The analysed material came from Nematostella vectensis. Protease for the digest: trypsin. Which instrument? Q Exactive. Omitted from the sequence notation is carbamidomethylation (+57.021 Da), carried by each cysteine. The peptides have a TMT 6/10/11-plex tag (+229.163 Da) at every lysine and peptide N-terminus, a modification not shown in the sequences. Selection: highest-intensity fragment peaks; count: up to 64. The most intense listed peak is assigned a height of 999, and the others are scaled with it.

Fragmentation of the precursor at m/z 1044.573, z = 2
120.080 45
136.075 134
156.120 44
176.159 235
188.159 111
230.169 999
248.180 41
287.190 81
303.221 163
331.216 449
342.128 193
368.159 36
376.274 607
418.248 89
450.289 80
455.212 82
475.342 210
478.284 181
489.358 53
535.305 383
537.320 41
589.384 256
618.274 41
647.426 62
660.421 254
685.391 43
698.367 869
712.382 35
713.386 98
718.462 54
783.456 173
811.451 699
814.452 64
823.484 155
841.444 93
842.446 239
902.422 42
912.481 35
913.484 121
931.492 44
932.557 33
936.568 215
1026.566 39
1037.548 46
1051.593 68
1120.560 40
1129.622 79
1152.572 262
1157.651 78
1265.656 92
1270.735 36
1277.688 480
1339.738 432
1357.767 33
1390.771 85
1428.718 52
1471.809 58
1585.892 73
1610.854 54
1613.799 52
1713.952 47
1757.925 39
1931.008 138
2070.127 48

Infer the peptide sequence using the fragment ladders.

From precursor m/z 1044.573 and charge 2+, the neutral mass comes to 2087.131 Da.

The y-ion series, read from the C-terminus, with a start of 19.018 (water plus a proton):
y1 376.274: +357.256 = K(+229.16)
y2 475.342: +99.068 = V
y3 589.384: +114.042 = N
y4 660.421: +71.037 = A
y5 823.484: +163.063 = Y
y6 936.568: +113.084 = L/I
y7 1051.593: +115.025 = D
y9 1277.688: +226.095 = maybe E + P; order not shown
y10 1390.771: +113.083 = L/I
y12 1610.854: +220.083 = maybe G + Y; order not shown
y13 1757.925: +147.071 = F
Step from the last y ion to MH+: 330.21 = T with the terminal +229.16

b-ion series, N-terminus onward, starting at 1.007 (a proton):
b1 331.216: +330.209 = T with the terminal +229.16
b2 478.284: +147.068 = F
b3 535.305: +57.021 = G
b4 698.367: +163.062 = Y
b5 811.451: +113.084 = L/I
b7 1037.548: +226.097 = maybe E + P; order not shown
b8 1152.572: +115.024 = D
b9 1265.656: +113.084 = L/I
b10 1428.718: +163.062 = Y
b12 1613.799: +185.081 = maybe A + N, or G + Q; order not shown
Remainder from the last b ion to MH+ minus water: 456.33 = maybe K(+229.16) + V; order not shown

Putting the steps together: TFGYL[226.097]DLYANVK. This is not a full sequence. Any L could be I.

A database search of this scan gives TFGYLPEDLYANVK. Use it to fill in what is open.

- PE: calculated 226.095, observed 226.097
Whole peptide: calculated 2087.134 Da, measured 2087.131.

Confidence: very strong, 99%
Annotation:
m/z 376.274: y1
m/z 475.342: y2
m/z 589.384: y3
m/z 660.421: y4
m/z 823.484: y5
m/z 936.568: y6
m/z 1051.593: y7
m/z 1277.688: y9
m/z 1390.771: y10
m/z 1610.854: y12
m/z 1757.925: y13
m/z 331.216: b1
m/z 478.284: b2
m/z 535.305: b3
m/z 698.367: b4
m/z 811.451: b5
m/z 1037.548: b7
m/z 1152.572: b8
m/z 1265.656: b9
m/z 1428.718: b10
m/z 1613.799: b12
m/z 303.221: a1
m/z 450.289: a2
m/z 783.456: a5
m/z 342.128: int(PED)
m/z 368.159: int(FGY)
m/z 455.212: int(LPED)
m/z 618.274: int(PEDLY)
m/z 120.080: Imm-F
m/z 136.075: Imm-Y
m/z 230.169: cleaved tag